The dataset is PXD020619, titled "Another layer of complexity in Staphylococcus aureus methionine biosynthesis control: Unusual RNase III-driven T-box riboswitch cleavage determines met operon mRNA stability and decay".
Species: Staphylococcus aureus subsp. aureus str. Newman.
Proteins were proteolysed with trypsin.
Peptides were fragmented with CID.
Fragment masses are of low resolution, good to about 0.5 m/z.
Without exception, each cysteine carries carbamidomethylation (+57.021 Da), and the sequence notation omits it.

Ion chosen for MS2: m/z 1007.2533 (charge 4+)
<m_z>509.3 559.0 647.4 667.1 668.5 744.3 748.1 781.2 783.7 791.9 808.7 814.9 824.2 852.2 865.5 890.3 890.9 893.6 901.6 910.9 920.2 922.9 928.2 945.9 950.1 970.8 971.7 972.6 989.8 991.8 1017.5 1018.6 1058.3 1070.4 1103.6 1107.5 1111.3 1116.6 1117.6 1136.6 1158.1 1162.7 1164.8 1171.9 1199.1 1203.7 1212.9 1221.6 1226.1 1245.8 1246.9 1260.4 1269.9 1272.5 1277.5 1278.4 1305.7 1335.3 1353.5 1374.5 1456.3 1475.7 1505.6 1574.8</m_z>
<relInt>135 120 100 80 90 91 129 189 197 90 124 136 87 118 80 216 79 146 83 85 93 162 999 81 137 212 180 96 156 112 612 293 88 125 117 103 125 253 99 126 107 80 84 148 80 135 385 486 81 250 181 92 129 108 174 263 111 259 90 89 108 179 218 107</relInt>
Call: TIEQAEALNNIMSELDRNIDAVINIEVPEEELMNR
Probability: 0.90
Molecular formula: C169H281N47O62S2 | Monoisotopic mass: 4024.9722 Da | Share of listed intensity explained: 26% | Bond coverage: 5 of 34 | Species: Staphylococcus aureus | Order not shown by the fragments: T1-A21, I23-I25, P28-R35
Peak assignments: 1017.5 is y8 | 1221.6 is b22²⁺ | 1018.6 is y8+i | 1116.6 is y9 | 1245.8 is y10 | 1505.6 is b27²⁺ | 1246.9 is y10+i | 1171.9 is b21²⁺ | 559.0 is y9²⁺ | 1117.6 is y9+i | 1162.7 is b21-H2O²⁺